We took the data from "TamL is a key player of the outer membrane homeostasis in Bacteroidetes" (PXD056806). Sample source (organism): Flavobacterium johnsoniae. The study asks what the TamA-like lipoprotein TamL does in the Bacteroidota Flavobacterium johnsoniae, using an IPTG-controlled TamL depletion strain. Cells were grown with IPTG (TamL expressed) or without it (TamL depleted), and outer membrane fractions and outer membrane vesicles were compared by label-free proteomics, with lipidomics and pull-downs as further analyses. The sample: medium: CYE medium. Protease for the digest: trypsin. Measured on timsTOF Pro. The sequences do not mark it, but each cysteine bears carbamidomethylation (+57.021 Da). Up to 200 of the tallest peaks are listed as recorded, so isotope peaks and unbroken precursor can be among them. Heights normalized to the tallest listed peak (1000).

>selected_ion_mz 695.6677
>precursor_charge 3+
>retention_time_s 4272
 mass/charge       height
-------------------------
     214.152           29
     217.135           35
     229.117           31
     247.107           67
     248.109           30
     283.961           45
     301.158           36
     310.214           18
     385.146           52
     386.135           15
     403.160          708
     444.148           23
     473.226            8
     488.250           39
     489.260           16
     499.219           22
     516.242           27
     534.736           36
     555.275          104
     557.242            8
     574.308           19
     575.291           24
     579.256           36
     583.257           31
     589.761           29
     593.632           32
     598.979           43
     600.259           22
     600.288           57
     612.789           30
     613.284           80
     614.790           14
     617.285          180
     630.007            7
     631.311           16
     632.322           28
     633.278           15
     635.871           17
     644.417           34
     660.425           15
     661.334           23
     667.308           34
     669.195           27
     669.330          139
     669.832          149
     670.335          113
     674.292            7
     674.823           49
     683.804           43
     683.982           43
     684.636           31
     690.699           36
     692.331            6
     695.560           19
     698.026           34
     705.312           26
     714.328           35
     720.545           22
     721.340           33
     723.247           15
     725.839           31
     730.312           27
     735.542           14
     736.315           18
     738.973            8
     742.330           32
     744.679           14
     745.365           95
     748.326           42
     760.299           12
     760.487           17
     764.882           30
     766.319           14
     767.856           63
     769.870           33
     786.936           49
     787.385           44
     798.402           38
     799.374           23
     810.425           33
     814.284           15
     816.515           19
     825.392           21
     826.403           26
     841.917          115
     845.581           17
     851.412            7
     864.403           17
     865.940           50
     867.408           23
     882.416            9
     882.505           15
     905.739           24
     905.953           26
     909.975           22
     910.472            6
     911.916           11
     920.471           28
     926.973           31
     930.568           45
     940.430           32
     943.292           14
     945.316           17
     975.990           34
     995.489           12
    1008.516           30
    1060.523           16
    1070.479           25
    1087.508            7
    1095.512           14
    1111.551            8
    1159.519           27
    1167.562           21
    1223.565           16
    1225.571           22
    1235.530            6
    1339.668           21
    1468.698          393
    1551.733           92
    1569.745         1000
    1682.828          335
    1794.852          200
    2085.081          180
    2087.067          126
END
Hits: {"(-17.03)-QYQITMLDNLHNFHEAK": "confident, 99%"}
Calculated mass: 2083.9786 Da
Precursor mass error: +1.3 ppm
Explained intensity: 58%
Backbone bonds with an ion: 11 of 16
Precursor neutral mass: 2083.981 Da
Stretches of unproven order: Q1-Y2, F13-K17
Assigned peaks: 229.117: internal-LD; 247.107: a2; 385.146: b3-H2O; 386.135: b3-NH3; 403.160: b3; 488.250: a4; 499.219: b4-NH3; 516.242: b4; 555.275: y9(2+); 600.259: b5-NH3; 612.789: y10(2+); 617.285: b5; 631.311: y5; 669.330: y11(2+); 669.832: y11(2+) isotope; 670.335: y11(2+) 2nd isotope; 725.839: y12-H2O(2+); 730.312: b6-H2O; 745.365: y6; 748.326: b6; 841.917: y14(2+); 864.403: y7-H2O; 882.416: y7; 905.953: y15(2+); 995.489: y8; 1468.698: y12; 1551.733: y13-H2O; 1569.745: y13; 1682.828: y14